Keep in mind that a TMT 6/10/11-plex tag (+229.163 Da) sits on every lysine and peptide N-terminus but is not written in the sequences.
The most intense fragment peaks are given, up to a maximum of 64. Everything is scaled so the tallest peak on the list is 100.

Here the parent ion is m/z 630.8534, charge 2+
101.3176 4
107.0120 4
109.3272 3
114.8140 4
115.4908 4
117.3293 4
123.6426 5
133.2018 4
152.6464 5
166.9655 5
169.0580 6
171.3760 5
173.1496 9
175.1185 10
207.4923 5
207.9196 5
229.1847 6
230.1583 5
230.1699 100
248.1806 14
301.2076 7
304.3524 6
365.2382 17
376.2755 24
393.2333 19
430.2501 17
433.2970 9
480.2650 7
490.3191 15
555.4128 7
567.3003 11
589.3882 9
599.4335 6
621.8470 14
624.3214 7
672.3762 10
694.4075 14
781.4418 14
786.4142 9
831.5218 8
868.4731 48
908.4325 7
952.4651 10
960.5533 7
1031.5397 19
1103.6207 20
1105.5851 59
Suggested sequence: YSSGFGGK
Match probability: 99%
Not ruled out: n/a
Mods: only the fixed ones; Molecular formula: C52[13C]8H91N11[15N]2O16; Monoisotopic mass: 1259.6916 Da; Explained intensity: 49%; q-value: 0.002; Cleavage: one end was not made by the enzyme; Order not fixed by the main ion series: none
Explained peaks:
376.2755	y1
433.2970	y2
490.3191	y3
694.4075	y5
781.4418	y6
868.4731	y7
393.2333	b1
480.2650	b2
567.3003	b3
624.3214	b4
365.2382	a1
621.8470	prec-18^2
230.1699	intact tag

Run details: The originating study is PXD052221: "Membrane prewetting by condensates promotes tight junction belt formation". Taxon: Canis lupus familiaris. Conditions of this sample: strain: MDCK-II. The digest was prepared with trypsin. Mass spectrometer: Orbitrap Fusion Lumos.